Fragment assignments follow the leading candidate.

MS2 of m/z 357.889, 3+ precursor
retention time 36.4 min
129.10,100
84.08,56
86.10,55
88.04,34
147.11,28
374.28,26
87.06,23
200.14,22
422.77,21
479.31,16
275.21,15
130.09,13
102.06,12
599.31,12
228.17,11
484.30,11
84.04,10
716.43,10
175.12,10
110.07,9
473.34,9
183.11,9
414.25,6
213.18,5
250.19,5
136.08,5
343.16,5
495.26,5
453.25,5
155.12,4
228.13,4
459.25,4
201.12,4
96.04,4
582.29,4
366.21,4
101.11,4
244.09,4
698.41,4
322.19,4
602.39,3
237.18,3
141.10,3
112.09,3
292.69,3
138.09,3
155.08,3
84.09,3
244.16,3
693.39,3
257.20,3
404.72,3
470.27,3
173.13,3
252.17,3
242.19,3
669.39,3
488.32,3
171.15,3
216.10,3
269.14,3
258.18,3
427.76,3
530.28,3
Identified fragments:
147.11  y1
275.21  y2
374.28  y3
473.34  y4
237.18  y4²⁺
602.39  y5
716.43  y6
422.77  y7²⁺
479.31  y8²⁺
228.13  b2
470.27  b4
599.31  b5
129.10  y1-H2O
130.09  y1-NH3
257.20  y2-H2O
258.18  y2-NH3
292.69  y5-H2O²⁺
414.25  y7-NH3²⁺
453.25  b4-NH3
582.29  b5-NH3
87.06  a1
200.14  a2
216.10  internal NE-CO
228.17  internal VK
242.19  internal LK
244.09  internal NE
343.16  internal NEV
84.04  immonium E-H2O
84.08  immonium K-NH3
86.10  immonium L/I
101.11  immonium K
102.06  immonium E
Hits: {"NLKNEVVKK": "99%"}
Chemical formula: C47H86N14O14 | Share of listed intensity explained: 75% | Bonds covered: 8 of 8 | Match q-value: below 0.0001 | Observed mass: 1070.645 Da

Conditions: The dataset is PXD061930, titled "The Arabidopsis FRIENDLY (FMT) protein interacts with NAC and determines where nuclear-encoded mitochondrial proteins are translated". The sample material stems from Arabidopsis thaliana. The study asks which proteins are near the Arabidopsis FRIENDLY (FMT) protein during translation, using TurboID proximity labelling. Seedlings expressing Turbo-FMT or the Turbo-YFP control were labelled with biotin, with or without prior cycloheximide to block translation. Biotinylated proteins were purified and identified by LC-MS/MS. The digest was prepared with trypsin. The mass spectrometer was Q Exactive Plus.